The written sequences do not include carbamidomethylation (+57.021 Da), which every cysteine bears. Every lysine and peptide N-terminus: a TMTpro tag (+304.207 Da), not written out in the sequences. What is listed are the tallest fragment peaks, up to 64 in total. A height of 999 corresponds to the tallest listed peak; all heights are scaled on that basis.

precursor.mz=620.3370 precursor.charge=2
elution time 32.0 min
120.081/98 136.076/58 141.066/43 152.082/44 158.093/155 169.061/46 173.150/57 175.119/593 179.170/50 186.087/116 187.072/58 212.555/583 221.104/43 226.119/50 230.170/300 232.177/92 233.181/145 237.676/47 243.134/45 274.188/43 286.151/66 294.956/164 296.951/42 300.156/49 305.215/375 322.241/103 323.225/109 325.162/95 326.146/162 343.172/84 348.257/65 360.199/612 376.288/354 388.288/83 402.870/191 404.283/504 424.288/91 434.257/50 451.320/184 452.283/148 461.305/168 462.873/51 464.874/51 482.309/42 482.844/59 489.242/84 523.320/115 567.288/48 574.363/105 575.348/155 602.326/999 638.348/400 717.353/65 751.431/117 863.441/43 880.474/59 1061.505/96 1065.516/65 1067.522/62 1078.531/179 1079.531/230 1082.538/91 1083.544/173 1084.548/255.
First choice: FADLEGQR
Confidence: 99%
Modifications: only the fixed ones
Backbone bonds with an ion: 6 of 7
Protein match: Neuron-specific vesicular protein calcyon (Caly, P58821)
Protein positions: 65-72
Species: Rattus norvegicus
Peak labels:
120.081/98 [imm. F] 136.076/58 [n/a] 141.066/43 [n/a] 152.082/44 [n/a] 158.093/155 [y1-NH3] 169.061/46 [n/a] 173.150/57 [n/a] 175.119/593 [y1] 179.170/50 [n/a] 186.087/116 [n/a] 187.072/58 [n/a] 212.555/583 [n/a] 221.104/43 [n/a] 226.119/50 [n/a] 230.170/300 [n/a] 232.177/92 [n/a] 233.181/145 [n/a] 237.676/47 [n/a] 243.134/45 [n/a] 274.188/43 [n/a] 286.151/66 [y2-NH3] 294.956/164 [n/a] 296.951/42 [n/a] 300.156/49 [internal-ADL] 305.215/375 [whole tag] 322.241/103 [n/a] 323.225/109 [n/a] 325.162/95 [n/a] 326.146/162 [n/a] 343.172/84 [y3-NH3] 348.257/65 [n/a] 360.199/612 [y3] 376.288/354 [n/a] 388.288/83 [n/a] 402.870/191 [n/a] 404.283/504 [n/a] 424.288/91 [a1] 434.257/50 [n/a] 451.320/184 [n/a] 452.283/148 [b1] 461.305/168 [n/a] 462.873/51 [n/a] 464.874/51 [n/a] 482.309/42 [n/a] 482.844/59 [n/a] 489.242/84 [y4] 523.320/115 [b2] 567.288/48 [n/a] 574.363/105 [n/a] 575.348/155 [n/a] 602.326/999 [y5] 638.348/400 [b3] 717.353/65 [y6] 751.431/117 [b4] 863.441/43 [n/a] 880.474/59 [b5] 1061.505/96 [n/a] 1065.516/65 [n/a] 1067.522/62 [n/a] 1078.531/179 [n/a] 1079.531/230 [n/a] 1082.538/91 [n/a] 1083.544/173 [n/a] 1084.548/255 [n/a].

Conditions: The biological material was derived from Rattus norvegicus. Conditions of this sample: material: whole brain. Digestion: trypsin. Acquisition details: instrument Orbitrap Fusion, fragmentation HCD.